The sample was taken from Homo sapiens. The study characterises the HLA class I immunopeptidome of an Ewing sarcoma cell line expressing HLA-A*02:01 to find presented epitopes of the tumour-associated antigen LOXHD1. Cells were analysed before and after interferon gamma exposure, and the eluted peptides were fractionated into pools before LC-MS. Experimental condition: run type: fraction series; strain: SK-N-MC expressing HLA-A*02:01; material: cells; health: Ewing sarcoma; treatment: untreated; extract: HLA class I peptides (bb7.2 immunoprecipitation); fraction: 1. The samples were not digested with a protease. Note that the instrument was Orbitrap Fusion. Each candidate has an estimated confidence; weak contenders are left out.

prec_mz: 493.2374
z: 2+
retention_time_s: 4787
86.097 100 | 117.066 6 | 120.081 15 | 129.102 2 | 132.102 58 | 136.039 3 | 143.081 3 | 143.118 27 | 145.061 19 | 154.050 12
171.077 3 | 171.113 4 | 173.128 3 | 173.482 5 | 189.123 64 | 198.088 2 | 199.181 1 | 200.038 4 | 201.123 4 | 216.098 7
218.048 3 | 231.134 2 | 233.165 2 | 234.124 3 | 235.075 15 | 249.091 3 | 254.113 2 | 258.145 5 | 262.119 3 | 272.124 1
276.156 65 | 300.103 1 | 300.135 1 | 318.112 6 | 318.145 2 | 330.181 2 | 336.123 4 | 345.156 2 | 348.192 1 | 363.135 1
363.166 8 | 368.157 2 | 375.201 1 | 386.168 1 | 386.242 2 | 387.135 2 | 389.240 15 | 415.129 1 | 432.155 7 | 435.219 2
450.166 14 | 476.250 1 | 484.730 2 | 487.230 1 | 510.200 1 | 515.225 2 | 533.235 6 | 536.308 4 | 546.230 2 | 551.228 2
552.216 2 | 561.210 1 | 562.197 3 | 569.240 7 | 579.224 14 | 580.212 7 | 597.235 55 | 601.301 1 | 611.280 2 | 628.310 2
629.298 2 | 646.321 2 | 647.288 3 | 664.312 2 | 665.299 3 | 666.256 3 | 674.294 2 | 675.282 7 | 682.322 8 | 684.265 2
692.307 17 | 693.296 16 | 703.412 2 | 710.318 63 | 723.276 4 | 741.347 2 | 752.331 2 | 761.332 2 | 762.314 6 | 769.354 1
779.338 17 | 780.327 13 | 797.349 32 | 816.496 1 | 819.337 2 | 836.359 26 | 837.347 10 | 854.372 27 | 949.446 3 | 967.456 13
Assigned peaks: 132.10 is y1, 189.12 is y2, 276.16 is y3, 389.24 is y4, 536.31 is y5, 235.08 is b2, 336.12 is b3, 450.17 is b4, 597.24 is b5, 710.32 is b6, 797.35 is b7, 854.37 is b8, 171.11 is y2-H2O, 258.15 is y3-H2O, 171.08 is b2-CH4SO, 272.12 is b3-CH4SO, 318.11 is b3-H2O, 386.17 is b4-CH4SO, 432.16 is b4-H2O, 533.24 is b5-CH4SO, 579.22 is b5-H2O, 580.21 is b5-NH3, 646.32 is b6-CH4SO, 692.31 is b6-H2O, 693.30 is b6-NH3, 779.34 is b7-H2O, 780.33 is b7-NH3, 836.36 is b8-H2O, 837.35 is b8-NH3, 569.24 is a5, 682.32 is a6, 769.35 is a7, 117.07 is SG-CO internal, 145.06 is SG internal, 173.13 is IS-CO internal, 198.09 is TN-H2O internal, 201.12 is IS internal, 216.10 is TN internal, 234.12 is NF-CO internal, 249.09 is M(ox)T internal, 262.12 is NF internal, 330.18 is FIS-H2O internal, 345.16 is TNF-H2O internal, 348.19 is FIS internal, 363.14 is M(ox)TN internal, 363.17 is TNF internal, 375.20 is NFI internal, 476.25 is TNFI internal, 510.20 is M(ox)TNF internal, 86.10 is Imm-L/I, 120.08 is Imm-F
Suggested sequence: SM(ox)TNFISGL (99%)
Elemental formula: C42H68N10O15S
Error: +1.6 ppm
Share of listed intensity explained: 83%
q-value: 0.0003
Protein's organism: Homo sapiens
Order not fixed by the main ion series: S1-M2